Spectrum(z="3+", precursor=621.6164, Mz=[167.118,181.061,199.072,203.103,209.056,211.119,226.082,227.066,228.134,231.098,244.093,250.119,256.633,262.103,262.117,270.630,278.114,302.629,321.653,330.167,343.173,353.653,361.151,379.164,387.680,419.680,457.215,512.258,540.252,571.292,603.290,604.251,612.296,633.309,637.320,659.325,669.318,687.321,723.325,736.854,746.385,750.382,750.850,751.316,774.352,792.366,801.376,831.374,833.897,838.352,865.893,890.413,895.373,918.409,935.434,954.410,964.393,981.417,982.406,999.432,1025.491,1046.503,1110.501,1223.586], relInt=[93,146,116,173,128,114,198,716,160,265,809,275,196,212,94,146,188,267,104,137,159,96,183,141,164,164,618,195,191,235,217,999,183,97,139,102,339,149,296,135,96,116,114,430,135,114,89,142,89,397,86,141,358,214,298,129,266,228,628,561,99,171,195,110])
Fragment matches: TE-CO internal = 203.103 | b2-NH3 = 211.119 | IN internal = 228.134 | TE internal = 231.098 | y2-H2O = 244.093 | NY-CO internal = 250.119 | y2 = 262.103 | NY internal = 278.114 | b5^2 = 302.629 | b3 = 343.173 | NYT-H2O internal = 361.151 | NYT internal = 379.164 | b7^2 = 419.680 | b4 = 457.215 | b5-CH4SO = 540.252 | b11-H2O^2 = 603.290 | b5 = 604.251 | b11^2 = 612.296 | b12^2 = 669.318 | b6-CH4SO = 687.321 | a6 = 723.325 | b13^2 = 750.850 | b6 = 751.316 | b7-CH4SO = 774.352 | b14-H2O^2 = 792.366 | b14^2 = 801.376 | b8-CH4SO = 831.374 | b7 = 838.352 | b15^2 = 865.893 | b8 = 895.373 | b9-CH4SO = 918.409 | a9 = 954.410 | b9-H2O = 964.393 | b9 = 982.406 | y9 = 1025.491 | b10-CH4SO = 1046.503 | b10 = 1110.501 | b11 = 1223.586
Putative peptide: ARDNM[+15.9949]FSGSKINYTEN (confidence 0.99)
Modified residues: oxidation on M5
Chemical formula: C77H119N23O29S
Monoisotopic mass: 1861.8265 Da
Error: +0.5 ppm
Bond coverage: 13 of 15
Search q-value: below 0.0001
Organism: Mus musculus
Measured neutral mass: 1861.827 Da
Order not fixed by the main ion series: A1-D3

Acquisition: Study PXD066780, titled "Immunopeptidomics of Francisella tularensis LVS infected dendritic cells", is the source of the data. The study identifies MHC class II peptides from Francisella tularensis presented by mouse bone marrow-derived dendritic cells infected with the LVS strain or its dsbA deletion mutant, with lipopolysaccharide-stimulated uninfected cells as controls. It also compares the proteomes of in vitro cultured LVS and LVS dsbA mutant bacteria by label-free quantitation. These peptides were analyzed without prior protease digestion. Mass spectrometer used: Q Exactive.